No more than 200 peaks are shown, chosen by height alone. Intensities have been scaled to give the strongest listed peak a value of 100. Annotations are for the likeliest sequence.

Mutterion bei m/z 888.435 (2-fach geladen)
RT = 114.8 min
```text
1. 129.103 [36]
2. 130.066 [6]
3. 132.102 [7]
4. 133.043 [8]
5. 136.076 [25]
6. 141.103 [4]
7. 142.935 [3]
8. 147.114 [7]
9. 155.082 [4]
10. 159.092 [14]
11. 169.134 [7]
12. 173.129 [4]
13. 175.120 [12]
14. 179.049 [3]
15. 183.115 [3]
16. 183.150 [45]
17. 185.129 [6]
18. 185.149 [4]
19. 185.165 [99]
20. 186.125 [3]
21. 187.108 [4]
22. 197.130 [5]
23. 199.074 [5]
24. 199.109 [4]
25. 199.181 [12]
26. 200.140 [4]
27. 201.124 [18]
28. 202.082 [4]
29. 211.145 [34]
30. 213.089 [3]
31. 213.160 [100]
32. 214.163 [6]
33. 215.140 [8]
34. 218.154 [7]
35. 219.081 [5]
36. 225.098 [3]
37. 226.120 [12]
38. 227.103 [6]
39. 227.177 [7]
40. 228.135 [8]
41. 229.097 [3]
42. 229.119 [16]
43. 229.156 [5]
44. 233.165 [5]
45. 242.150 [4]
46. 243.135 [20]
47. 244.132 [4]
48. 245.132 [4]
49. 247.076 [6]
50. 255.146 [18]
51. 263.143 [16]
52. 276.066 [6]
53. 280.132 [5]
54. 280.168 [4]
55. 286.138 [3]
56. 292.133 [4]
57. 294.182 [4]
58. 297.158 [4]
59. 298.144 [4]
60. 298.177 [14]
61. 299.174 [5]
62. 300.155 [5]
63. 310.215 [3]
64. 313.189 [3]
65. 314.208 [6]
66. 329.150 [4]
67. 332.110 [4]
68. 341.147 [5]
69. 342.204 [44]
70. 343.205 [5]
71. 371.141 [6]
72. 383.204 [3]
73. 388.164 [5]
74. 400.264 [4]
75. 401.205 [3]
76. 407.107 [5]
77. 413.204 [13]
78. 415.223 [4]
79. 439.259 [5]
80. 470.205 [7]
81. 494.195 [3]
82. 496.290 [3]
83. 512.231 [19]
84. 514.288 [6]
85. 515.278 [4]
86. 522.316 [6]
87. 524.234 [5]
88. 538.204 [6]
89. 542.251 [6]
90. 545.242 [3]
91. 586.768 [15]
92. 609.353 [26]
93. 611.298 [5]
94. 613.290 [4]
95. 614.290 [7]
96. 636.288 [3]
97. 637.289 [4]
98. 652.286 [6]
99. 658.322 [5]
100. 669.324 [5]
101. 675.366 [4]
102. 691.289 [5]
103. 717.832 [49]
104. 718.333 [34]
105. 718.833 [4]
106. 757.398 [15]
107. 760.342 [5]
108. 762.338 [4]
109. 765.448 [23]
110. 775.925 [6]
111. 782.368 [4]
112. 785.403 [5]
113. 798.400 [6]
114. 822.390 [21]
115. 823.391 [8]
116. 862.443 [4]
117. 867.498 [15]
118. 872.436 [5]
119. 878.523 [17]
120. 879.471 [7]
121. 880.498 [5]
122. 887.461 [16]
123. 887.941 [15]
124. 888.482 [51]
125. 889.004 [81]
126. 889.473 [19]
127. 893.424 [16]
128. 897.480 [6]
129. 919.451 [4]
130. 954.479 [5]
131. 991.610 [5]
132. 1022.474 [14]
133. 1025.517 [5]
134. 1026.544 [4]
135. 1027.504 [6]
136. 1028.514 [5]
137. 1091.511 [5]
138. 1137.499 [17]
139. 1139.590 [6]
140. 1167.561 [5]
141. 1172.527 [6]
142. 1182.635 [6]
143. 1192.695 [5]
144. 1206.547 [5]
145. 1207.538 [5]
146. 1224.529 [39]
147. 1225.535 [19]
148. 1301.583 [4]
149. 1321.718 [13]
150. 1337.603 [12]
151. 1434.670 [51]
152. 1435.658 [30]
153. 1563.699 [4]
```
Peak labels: y1 +L at 132.102, y2 +M at 263.143, y4 +C[Carbamidomethyl]D at 538.204, y7 +GKV at 822.390, y8 +A at 893.424, y9 +E at 1022.474, y10 +D at 1137.499, y11 +S at 1224.529, y12 +L at 1337.603, y13 +P at 1434.670, y13²⁺ at 717.832, y14 +E at 1563.699, y14²⁺ at 782.368, b2 +VL at 213.160, b3 +E at 342.204, b4 +P at 439.259, b9 at 954.479, b11 +GK at 1139.590, y2-H2O at 245.132, a2 at 185.165, a3 at 314.208, internal LS-CO at 173.129, internal LS-H2O at 183.115, internal PL-CO at 183.150, internal GK at 186.125, internal EP-CO at 199.109, internal LS at 201.124, internal PL at 211.145, internal LE-CO at 215.140, internal DM-CO at 219.081, internal EP at 227.103, internal LE at 243.135, internal DM at 247.076, internal C[Carbamidomethyl]D at 276.066, internal PLS-H2O at 280.168, internal PLS at 298.177, internal SDE at 332.110, internal C[Carbamidomethyl]DM at 407.107, internal PLSD at 413.204, internal PLSDE at 542.251, internal PLSDEA at 613.290, immonium C(cam) at 133.043, b2 13C at 214.163, b3 13C at 343.205, y13²⁺ 13C at 718.333, y13²⁺ 13C2 at 718.833, y7 13C at 823.391, y11 13C at 1225.535
Sequence: VLEPLSDEAGKVC[Carbamidomethyl]DML (near certain)
PTMs: carbamidomethylation on C13
Elemental formula: C75H126N18O27S2
Share of listed intensity explained: 48%
Protein match: RNA-binding protein RO60 (NEMVEDRAFT_v1g199545, A7RN19)
Position in protein: 291-306
Taxon: Nematostella vectensis
Order not shown by the fragments: V1-L2, G10-K11, C13-D14

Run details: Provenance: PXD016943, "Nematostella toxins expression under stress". The sample material stems from Nematostella vectensis. Conditions of this sample: material: whole polyps (3 females pooled); strain: North Carolina population; treatment: control (20 °C, normal conditions). Protein cleavage by trypsin. These are HCD spectra acquired on Q Exactive.